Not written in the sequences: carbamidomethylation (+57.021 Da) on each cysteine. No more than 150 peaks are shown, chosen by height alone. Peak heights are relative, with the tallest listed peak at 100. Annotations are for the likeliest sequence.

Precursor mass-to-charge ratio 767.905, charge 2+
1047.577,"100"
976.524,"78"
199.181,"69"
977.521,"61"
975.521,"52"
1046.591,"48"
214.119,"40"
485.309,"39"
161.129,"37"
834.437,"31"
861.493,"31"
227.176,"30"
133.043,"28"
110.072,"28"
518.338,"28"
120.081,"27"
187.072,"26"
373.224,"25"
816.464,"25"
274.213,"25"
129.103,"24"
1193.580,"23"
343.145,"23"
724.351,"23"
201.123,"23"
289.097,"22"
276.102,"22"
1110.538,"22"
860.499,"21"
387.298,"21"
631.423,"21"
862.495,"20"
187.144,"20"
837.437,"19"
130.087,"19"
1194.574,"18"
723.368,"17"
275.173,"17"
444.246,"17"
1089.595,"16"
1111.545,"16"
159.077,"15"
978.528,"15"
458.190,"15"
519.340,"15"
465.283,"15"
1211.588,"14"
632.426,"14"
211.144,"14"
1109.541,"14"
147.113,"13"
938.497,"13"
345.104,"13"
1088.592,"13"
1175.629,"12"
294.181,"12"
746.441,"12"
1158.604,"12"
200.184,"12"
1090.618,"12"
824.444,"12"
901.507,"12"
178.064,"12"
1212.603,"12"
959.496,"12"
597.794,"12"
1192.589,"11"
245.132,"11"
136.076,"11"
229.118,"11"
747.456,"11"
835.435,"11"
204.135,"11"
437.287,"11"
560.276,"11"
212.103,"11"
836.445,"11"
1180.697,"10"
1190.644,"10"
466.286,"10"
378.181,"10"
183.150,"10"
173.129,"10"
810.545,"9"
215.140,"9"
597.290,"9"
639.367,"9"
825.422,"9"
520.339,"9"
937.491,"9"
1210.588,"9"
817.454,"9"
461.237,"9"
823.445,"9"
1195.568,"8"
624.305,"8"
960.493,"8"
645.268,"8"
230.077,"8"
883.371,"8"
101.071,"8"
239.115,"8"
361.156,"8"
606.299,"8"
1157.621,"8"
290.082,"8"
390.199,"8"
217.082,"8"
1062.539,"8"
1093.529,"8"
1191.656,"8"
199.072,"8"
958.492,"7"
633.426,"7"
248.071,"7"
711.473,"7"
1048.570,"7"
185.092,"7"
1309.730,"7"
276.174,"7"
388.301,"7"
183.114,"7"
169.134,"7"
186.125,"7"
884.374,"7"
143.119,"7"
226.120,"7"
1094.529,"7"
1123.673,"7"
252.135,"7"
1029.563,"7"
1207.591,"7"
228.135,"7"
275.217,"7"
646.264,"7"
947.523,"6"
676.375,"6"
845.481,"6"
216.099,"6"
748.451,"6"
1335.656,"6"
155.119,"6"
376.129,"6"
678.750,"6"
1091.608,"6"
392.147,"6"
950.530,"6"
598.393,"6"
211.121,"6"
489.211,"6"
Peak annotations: 101.071 Q immonium, 120.081 F immonium, 129.103 y1-18, 130.087 y1-17, 133.043 C(cam) immonium, 147.113 y1, 173.129 a2, 183.114 b2-18, 201.123 b2, 294.181 y2, 343.145 b3-18, 361.156 b3, 489.211 b4, 723.368 y6, 1029.563 y9-17, 1046.591 y9, 1157.621 y10-17
Shortlist: {"LSCQPLLSLDNFK": 0.90}
Modifications: only the fixed ones
Calculated monoisotopic mass: 1533.7861 Da
Backbone bonds with an ion: 6 of 12
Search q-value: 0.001
Source protein: Nucleophosmin/nucleoplasmin 3 (NPM3, A0A8V0ZN24)
Position in protein: 155-167
Protein's organism: Gallus gallus
Observed mass: 1533.795 Da
Order taken from the database: L1-S2, P5-L7, S8-N11
Looks chimeric with: LLEGPSEVIIPQLK (2+, m/z 768.45): 227.176 b2, 485.309 y4, 598.393 y5, 711.473 y6, 810.545 y7, 1123.673 y10, 1180.697 y11, 1309.730 y12

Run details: Proteins were digested with trypsin. Instrument used: Q Exactive. Fragmentation used: HCD.